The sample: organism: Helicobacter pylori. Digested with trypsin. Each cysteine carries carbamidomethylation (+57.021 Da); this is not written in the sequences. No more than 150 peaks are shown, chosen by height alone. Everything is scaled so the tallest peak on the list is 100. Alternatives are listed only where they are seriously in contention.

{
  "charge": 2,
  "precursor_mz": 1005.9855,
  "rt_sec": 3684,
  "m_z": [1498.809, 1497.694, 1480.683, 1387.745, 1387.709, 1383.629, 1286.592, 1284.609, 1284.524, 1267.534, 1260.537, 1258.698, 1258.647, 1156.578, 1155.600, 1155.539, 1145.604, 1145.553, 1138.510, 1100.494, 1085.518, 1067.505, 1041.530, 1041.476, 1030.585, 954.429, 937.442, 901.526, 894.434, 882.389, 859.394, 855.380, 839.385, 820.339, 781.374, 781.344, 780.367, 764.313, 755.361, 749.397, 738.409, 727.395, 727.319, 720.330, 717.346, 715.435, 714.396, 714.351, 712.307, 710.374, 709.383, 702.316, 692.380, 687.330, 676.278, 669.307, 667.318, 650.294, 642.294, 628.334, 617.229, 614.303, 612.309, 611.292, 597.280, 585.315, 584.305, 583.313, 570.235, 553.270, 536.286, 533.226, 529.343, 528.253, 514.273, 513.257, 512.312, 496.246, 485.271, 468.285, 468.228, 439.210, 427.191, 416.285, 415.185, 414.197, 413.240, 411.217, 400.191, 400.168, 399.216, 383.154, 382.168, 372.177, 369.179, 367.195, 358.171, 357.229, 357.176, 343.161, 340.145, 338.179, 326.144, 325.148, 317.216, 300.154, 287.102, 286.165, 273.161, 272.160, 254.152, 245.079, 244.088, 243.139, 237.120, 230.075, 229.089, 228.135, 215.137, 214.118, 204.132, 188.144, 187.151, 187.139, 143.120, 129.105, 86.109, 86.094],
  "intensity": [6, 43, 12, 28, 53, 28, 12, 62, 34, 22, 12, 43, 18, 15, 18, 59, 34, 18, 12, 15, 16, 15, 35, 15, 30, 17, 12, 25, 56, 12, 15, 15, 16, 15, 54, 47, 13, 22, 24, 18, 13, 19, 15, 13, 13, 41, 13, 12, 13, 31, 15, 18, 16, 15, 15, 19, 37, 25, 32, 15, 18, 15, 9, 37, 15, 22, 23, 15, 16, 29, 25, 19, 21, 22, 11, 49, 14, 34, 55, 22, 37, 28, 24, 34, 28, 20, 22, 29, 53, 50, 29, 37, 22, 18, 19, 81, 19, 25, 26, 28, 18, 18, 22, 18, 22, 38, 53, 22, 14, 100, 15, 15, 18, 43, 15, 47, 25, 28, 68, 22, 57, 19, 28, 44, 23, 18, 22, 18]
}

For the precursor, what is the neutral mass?
2009.956 Da, the result of (m/z minus 1.00728) times 2.

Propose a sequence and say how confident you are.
{"TLGIENVENFINNWYGK": 0.99}

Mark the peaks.
* 86.094 = imm L/I
* 187.139 = a2
* 204.132 = y2
* 215.137 = b2
* 254.152 = b3-H2O
* 272.160 = b3
* 273.161 = b3 isotope
* 300.154 = int GIE
* 325.148 = int ENV-H2O
* 343.161 = int ENV
* 357.176 = int IEN
* 367.195 = y3
* 413.240 = int LGIE
* 414.197 = int GIEN
* 528.253 = int INNW
* 553.270 = y4
* 611.292 = b6-NH3
* 628.334 = b6
* 650.294 = y5-NH3
* 667.318 = y5
* 709.383 = b7-H2O
* 710.374 = b7-NH3
* 727.395 = b7
* 781.374 = y6
* 894.434 = y7
* 1041.530 = y8
* 1138.510 = y9-NH3
* 1155.539 = y9
* 1284.609 = y10
* 1480.683 = y12-NH3
* 1497.694 = y12

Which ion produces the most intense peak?
The peak at m/z 272.160 is the ion b3, which here means the first 3 residues (TLG), charge 1+.